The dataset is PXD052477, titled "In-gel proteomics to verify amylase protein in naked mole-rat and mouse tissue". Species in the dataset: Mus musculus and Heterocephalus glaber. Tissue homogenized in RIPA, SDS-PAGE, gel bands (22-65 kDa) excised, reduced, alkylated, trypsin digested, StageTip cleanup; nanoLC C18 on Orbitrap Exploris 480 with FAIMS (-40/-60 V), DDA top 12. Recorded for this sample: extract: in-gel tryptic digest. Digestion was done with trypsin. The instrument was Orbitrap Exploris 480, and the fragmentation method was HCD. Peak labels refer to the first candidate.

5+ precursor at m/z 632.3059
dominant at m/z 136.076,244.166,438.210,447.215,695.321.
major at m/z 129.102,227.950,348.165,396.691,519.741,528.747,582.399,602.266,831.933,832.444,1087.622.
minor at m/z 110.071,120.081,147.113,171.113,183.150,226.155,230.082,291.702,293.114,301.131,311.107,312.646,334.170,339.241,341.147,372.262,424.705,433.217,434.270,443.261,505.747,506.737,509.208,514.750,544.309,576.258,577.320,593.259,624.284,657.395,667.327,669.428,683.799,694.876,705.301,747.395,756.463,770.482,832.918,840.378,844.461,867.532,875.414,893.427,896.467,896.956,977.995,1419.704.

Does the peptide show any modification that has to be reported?
Yes, list oxidation on M11.

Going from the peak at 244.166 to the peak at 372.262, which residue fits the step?
Measured gap 128.096 versus residue mass 128.095: a match to lysine (K).

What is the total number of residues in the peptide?
Residue count: 27.

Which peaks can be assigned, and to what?
147.113 y1 +K; 244.166 y2 +P; 372.262 y3 +K; 582.399 y5 +PL; 291.702 y5^2+; 669.428 y6 +S; 756.463 y7 +S; 1087.622 y10 +PSF; 544.309 y10^2+; 831.933 y14^2+; 896.467 y15^2+ +E; 977.995 y16^2+ +Y; 624.284 b6; 312.646 b6^2+; 695.321 b7 +A; 348.165 b7^2+; 396.691 b8^2+ +P; 893.427 b9 +T; 447.215 b9^2+; 528.747 b10^2+ +Y; 602.266 b11^2+ +M[Oxidation]; 683.799 b12^2+ +Y; 129.102 y1-H2O; 226.155 y2-H2O; 443.261 y8-H2O^2+; 875.414 b9-H2O; 438.210 b9-H2O^2+; 519.741 b10-H2O^2+; 593.259 b11-H2O^2+; 667.327 a7; 293.114 internal YE; 301.131 internal YH; 311.107 internal YM[Oxidation]; 339.241 internal PLK; 509.208 internal PTYM[Oxidation]; 576.258 internal FQYH; 110.071 imm H; 120.081 imm F; 136.076 imm Y

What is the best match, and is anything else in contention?
SHRDAGAPTYM[Oxidation]YEFQYHPSFSSPLKPK
Match confidence: almost certain, 99%

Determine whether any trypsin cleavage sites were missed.
The count is 1, after R3.

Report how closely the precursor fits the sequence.
Computed m/z 632.3025, giving +5.3 ppm error.